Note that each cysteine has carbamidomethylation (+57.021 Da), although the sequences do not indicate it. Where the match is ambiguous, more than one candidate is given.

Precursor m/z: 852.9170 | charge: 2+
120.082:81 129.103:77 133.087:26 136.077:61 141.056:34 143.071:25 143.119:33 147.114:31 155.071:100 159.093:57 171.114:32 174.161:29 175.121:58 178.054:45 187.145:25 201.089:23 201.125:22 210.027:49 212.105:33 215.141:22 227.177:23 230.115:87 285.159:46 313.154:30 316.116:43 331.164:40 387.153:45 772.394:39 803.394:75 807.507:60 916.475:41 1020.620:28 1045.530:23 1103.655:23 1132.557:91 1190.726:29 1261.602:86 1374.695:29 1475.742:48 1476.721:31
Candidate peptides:
1. TQTLESELGELEAER - 99%
Modifications: none; Monoisotopic mass: 1703.8214 Da; Explained intensity: 36%; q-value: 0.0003; Protein's organism: Homo sapiens; Residues whose order the peaks leave open: T1-Q2, G9-E14
Fragment assignments:
120.082 81 n/a
129.103 77 n/a
133.087 26 n/a
136.077 61 n/a
141.056 34 n/a
143.071 25 n/a
143.119 33 n/a
147.114 31 n/a
155.071 100 n/a
159.093 57 n/a
171.114 32 n/a
174.161 29 n/a
175.121 58 y1
178.054 45 n/a
187.145 25 n/a
201.089 23 n/a
201.125 22 n/a
210.027 49 n/a
212.105 33 b2-H2O
215.141 22 n/a
227.177 23 n/a
230.115 87 b2
285.159 46 n/a
313.154 30 b3-H2O
316.116 43 n/a
331.164 40 b3
387.153 45 n/a
772.394 39 n/a
803.394 75 y7
807.507 60 n/a
916.475 41 y8
1020.620 28 n/a
1045.530 23 y9
1103.655 23 n/a
1132.557 91 y10
1190.726 29 n/a
1261.602 86 y11
1374.695 29 y12
1475.742 48 y13
1476.721 31 n/a

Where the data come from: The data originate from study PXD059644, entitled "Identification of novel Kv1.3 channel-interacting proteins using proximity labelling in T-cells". The sample under study is from Homo sapiens. Recorded for this sample: strain: Jurkat clone E6-1; material: cells; medium: RPMI-1640 with 10% FBS. Proteolysis was carried out with trypsin. Data were collected on Q Exactive. Peaks come from MaxQuant's processed lists, in which most multiply charged fragments are given as 1+.